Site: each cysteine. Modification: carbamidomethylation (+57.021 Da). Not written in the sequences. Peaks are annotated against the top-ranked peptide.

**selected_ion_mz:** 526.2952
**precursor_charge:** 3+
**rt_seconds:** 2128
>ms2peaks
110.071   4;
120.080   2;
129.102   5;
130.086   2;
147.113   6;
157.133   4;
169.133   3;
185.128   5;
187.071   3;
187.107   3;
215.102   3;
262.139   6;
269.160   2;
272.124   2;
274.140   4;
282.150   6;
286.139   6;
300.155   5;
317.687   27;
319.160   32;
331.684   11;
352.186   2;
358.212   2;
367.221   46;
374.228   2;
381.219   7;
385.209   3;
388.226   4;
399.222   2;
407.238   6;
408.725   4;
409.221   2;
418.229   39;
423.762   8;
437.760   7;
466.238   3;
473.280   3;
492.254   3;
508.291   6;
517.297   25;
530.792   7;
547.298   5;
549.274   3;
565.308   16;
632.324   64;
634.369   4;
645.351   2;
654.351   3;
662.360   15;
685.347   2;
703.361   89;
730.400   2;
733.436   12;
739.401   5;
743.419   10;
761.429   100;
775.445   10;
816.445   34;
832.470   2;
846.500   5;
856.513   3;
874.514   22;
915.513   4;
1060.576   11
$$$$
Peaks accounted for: y1+ +K (147.113), y2+ +D (262.139), y3+ +G (319.160), y4+ +V (418.229), y5+ +V (517.297), y6+ +D (632.324), y7+ +A (703.361), y7++ (352.186), y8+ +L (816.445), y8++ (408.725), y9+ +V (915.513), y13++ (654.351), y15++ +GI (739.401), b4+ (407.238), b5+ +T (508.291), b6+ +G (565.308), b7+ +P (662.360), b7++ (331.684), b8+ +V (761.429), b8++ (381.219), b9+ +L (874.514), b9++ (437.760), b10++ +A (473.280), b11+ +D (1060.576), b11++ (530.792), y1-NH3+ (130.086), y7-H2O+ (685.347), y13-H2O++ (645.351), y15-H2O++ (730.400), b6-H2O+ (547.298), b8-H2O+ (743.419), a2+ (129.102), a7+ (634.369), a8+ (733.436), int. LA-CO (157.133), int. LA (185.128), int. AD (187.071), int. DV-CO (187.107), int. DV (215.102), int. VGD (272.124), int. ADV (286.139), int. LAD (300.155), int. ADVV (385.209), int. VLAD (399.222), int. GIHT (409.221), imm(H) (110.071)
Proposed sequence: VGIHTGPVLADVVGDK, probability 99%
Modified residues: none; Calculated monoisotopic mass: 1575.8621 Da; Precursor mass error: +1.1 ppm; Matched intensity: 82%; Bonds covered: 14 of 15; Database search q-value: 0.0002

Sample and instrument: Conditions of this sample: run type: standard; material: synthetic tryptic peptide pool. Acquisition: HCD on Orbitrap Fusion ETD. Origin: chemical peptide synthesis.